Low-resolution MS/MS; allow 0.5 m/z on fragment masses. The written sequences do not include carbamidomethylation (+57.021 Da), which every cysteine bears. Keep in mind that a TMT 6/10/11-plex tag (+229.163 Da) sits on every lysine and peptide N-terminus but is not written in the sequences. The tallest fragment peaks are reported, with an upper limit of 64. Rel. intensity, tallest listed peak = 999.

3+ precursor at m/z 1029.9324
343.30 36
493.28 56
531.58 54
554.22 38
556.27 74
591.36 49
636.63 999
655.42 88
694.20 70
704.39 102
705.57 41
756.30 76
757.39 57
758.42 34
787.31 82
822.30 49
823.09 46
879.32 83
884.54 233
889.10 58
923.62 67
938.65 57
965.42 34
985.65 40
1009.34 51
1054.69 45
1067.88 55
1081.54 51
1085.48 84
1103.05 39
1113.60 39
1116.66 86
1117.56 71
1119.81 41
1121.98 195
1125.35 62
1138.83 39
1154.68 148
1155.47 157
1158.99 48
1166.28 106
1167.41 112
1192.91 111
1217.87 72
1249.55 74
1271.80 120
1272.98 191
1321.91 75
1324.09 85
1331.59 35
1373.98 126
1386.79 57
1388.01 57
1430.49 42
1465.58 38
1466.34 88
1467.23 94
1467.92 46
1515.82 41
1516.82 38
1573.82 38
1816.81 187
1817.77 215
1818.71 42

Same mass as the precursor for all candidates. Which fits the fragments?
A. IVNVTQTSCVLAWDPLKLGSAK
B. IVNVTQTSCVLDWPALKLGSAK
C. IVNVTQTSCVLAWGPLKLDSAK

(A)

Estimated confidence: 0.99
Annotated peaks: 343.30 -> b_1, 556.27 -> b_3, 591.36 -> y_4, 636.63 -> y_8^2+, 655.42 -> b_4, 704.39 -> y_5, 705.57 -> y_5 isotope, 756.30 -> b_5, 787.31 -> y_10^2+, 822.30 -> y_11^2+, 879.32 -> y_12^2+, 884.54 -> b_6, 985.65 -> b_7, 1103.05 -> y_16^2+, 1192.91 -> b_17^2+, 1271.80 -> y_8, 1324.09 -> y_20^2+, 1331.59 -> b_10, 1386.79 -> y_9, 1515.82 -> b_12, 1516.82 -> b_12 isotope, 1816.81 -> b_14, 1817.77 -> b_14 isotope